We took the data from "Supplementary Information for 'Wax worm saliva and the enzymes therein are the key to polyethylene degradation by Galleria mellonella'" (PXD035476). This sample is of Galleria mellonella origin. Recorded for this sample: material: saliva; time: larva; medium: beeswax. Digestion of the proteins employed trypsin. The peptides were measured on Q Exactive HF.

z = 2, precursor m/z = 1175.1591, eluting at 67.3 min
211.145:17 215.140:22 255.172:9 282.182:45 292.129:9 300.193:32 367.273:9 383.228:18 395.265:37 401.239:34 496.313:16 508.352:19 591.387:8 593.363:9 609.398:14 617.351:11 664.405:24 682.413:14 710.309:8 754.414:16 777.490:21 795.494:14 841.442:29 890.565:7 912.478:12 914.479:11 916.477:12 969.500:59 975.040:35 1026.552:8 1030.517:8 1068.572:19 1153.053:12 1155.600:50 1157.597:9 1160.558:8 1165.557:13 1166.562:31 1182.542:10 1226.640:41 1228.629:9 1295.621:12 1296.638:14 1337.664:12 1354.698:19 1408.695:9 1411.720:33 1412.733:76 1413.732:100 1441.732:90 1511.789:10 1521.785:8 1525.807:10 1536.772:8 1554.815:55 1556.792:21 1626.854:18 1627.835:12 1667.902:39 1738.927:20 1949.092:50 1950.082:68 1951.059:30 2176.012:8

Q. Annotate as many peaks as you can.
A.
mz,ion
1441.732,y14
1950.082,y19 iso1
969.500,y9
1554.815,y15
1949.092,y19
1155.600,y11
282.182,b3-18
1226.640,y12
1667.902,y16
395.265,int(PLAL)
975.040,y19^2
401.239,b4
300.193,b3
841.442,y7
664.405,b7-18
215.140,int(LT)
777.490,b8-18
1738.927,y17
1354.698,y13
508.352,int(PLALL)
1068.572,y10
383.228,b4-18
211.145,int(PL)
754.414,y6
682.413,b7
795.494,b8
1337.664,y13-17
912.478,y8
617.351,y5
593.363,b6-18
890.565,b9-18

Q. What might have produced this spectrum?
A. SVLTPLALLSQASVGASHDELLK
Confidence: 99%

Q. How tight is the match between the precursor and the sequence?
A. The theoretical m/z is 1175.1548, which gives an error of +3.6 ppm.

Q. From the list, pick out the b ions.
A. b3, b4, b7 and b8.